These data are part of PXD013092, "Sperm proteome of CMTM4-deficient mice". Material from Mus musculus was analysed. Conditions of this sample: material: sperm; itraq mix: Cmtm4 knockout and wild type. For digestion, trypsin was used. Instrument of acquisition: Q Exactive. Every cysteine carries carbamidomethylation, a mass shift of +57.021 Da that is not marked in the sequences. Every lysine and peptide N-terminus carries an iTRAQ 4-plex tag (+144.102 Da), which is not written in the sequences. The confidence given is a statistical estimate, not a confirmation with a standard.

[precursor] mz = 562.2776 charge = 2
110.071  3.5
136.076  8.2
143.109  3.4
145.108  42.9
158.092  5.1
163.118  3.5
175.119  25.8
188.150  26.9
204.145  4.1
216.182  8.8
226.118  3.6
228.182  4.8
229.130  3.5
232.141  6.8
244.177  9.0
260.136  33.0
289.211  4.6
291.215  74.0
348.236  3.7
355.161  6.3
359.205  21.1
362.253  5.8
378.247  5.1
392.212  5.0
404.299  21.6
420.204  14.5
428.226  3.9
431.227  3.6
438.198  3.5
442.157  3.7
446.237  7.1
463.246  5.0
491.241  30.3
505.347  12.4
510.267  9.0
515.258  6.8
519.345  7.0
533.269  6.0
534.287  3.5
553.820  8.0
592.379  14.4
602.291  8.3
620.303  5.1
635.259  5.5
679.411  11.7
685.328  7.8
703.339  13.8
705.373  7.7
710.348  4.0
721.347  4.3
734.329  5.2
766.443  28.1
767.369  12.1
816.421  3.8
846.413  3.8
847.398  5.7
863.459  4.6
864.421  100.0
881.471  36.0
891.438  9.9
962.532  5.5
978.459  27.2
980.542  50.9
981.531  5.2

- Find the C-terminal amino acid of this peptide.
  R = arginine.

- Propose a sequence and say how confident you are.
  * DPGAETYAR, confident

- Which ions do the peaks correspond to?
  y1 175.119
y4 510.267
y6 710.348
y7 767.369
y8 864.421
b1 260.136
y1-NH3 158.092
y2-NH3 229.130
y8-H2O 846.413
y8-NH3 847.398
a1 232.141
internal PGA 226.118
internal PGAE 355.161
immonium Y 136.076
cleaved tag 145.108

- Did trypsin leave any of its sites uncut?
  Missed cleavages: none.

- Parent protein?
  Beta-1,4 N-acetylgalactosaminyltransferase 1 (B4galnt1, Q09200), residues 495 to 503.

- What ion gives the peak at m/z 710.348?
  The peak at m/z 710.348 comes from y6, that is, the last 6 residues (AETYAR), charge 1+.

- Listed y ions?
  y1, y4, y6, y7 and y8.